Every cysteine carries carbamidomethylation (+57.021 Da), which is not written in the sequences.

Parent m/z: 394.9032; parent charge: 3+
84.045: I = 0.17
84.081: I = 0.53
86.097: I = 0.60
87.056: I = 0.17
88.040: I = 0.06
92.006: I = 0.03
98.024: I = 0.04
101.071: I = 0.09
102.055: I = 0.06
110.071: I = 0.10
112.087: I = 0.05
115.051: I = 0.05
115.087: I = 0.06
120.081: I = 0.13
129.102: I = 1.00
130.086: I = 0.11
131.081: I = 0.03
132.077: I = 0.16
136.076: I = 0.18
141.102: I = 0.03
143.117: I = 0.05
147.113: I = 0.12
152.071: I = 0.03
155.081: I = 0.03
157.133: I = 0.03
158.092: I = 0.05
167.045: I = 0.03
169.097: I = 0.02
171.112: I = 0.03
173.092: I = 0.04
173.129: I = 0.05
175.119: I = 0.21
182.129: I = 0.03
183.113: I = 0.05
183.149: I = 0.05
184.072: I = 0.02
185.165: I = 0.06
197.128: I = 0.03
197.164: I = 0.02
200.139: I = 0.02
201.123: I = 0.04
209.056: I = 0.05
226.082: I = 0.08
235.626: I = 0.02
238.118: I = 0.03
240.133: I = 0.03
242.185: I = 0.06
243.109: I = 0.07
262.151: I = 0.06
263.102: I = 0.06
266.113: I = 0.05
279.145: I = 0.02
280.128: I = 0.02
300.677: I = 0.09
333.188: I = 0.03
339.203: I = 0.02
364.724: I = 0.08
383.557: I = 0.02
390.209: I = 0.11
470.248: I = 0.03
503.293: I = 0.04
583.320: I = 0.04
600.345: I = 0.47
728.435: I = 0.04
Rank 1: NQVLKPIQSR
Assignment confidence: high, 99%
Modified residues: none | Calculated monoisotopic mass: 1181.6881 Da | Protein's organism: Phaeocystis antarctica | Neutral mass: 1181.688 Da
Assignments:
  84.05 imm. Q-NH3
  84.08 imm. K-NH3
  86.10 imm. L/I
  87.06 a1
  101.07 imm. Q
  112.09 imm. R-NH3
  158.09 y1-NH3
  175.12 y1
  226.08 b2-NH3
  243.11 b2
  262.15 y2
  300.68 y5²⁺
  339.20 PIQ internal
  364.72 y6²⁺
  390.21 y3
  503.29 y4
  583.32 y5-NH3
  600.35 y5
  728.44 y6

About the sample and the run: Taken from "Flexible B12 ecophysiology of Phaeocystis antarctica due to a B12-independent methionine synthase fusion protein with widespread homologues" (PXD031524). Sampled organism(s): Phaeocystis antarctica. Digestion protease: trypsin. Run on Q Exactive.